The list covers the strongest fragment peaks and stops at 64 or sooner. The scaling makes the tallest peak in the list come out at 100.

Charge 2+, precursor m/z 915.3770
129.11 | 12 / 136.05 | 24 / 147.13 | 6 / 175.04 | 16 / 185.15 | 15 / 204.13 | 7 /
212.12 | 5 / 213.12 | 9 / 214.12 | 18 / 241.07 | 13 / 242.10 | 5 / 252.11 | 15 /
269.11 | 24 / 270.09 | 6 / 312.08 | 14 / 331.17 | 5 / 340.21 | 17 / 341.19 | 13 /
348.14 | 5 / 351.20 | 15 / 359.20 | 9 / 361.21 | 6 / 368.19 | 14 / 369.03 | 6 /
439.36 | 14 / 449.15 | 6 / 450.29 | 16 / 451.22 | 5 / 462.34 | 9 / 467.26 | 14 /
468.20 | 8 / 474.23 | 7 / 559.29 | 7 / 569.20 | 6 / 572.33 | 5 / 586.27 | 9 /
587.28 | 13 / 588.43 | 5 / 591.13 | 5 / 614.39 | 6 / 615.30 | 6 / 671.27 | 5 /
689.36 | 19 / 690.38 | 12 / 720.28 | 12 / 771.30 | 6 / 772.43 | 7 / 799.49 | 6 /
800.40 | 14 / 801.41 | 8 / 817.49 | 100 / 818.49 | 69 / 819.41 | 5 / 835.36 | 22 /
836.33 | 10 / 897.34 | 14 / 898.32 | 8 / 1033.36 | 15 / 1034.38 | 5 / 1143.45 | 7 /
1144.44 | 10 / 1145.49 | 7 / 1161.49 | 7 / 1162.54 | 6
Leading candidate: IVDS[Phospho]GVQTDDEETADR (tentative); or IVDSGVQT[Phospho]DDEETADR (tentative)
Protein match: Protein piccolo (Pclo, Q9QYX7); Location: 3369-3384; Organism: Mus musculus
What each peak is, assuming the first:
129.11 | 12 <n/a> / 136.05 | 24 <n/a> / 147.13 | 6 <n/a> / 175.04 | 16 <y1> / 185.15 | 15 <a2> / 204.13 | 7 <n/a> /
212.12 | 5 <n/a> / 213.12 | 9 <b2> / 214.12 | 18 <n/a> / 241.07 | 13 <n/a> / 242.10 | 5 <n/a> / 252.11 | 15 <n/a> /
269.11 | 24 <n/a> / 270.09 | 6 <n/a> / 312.08 | 14 <n/a> / 331.17 | 5 <n/a> / 340.21 | 17 <n/a> / 341.19 | 13 <n/a> /
348.14 | 5 <n/a> / 351.20 | 15 <n/a> / 359.20 | 9 <n/a> / 361.21 | 6 <y3> / 368.19 | 14 <n/a> / 369.03 | 6 <n/a> /
439.36 | 14 <n/a> / 449.15 | 6 <n/a> / 450.29 | 16 <n/a> / 451.22 | 5 <n/a> / 462.34 | 9 <y4> / 467.26 | 14 <a4> /
468.20 | 8 <n/a> / 474.23 | 7 <n/a> / 559.29 | 7 <n/a> / 569.20 | 6 <n/a> / 572.33 | 5 <n/a> / 586.27 | 9 <n/a> /
587.28 | 13 <n/a> / 588.43 | 5 <n/a> / 591.13 | 5 <y5> / 614.39 | 6 <n/a> / 615.30 | 6 <n/a> / 671.27 | 5 <n/a> /
689.36 | 19 <n/a> / 690.38 | 12 <n/a> / 720.28 | 12 <y6> / 771.30 | 6 <n/a> / 772.43 | 7 <n/a> / 799.49 | 6 <n/a> /
800.40 | 14 <y14-H2O++> / 801.41 | 8 <n/a> / 817.49 | 100 <y7-H2O> / 818.49 | 69 <n/a> / 819.41 | 5 <n/a> / 835.36 | 22 <y7> /
836.33 | 10 <y7 iso1> / 897.34 | 14 <b9-H3PO4> / 898.32 | 8 <b9-H3PO4 iso1> / 1033.36 | 15 <y9-H2O> / 1034.38 | 5 <n/a> / 1143.45 | 7 <n/a> /
1144.44 | 10 <n/a> / 1145.49 | 7 <n/a> / 1161.49 | 7 <y10-H2O> / 1162.54 | 6 <n/a>

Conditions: Organism of origin: Mus musculus. Analysis was carried out on Orbitrap Fusion Lumos. Expect fragment mass errors of up to 0.5 m/z.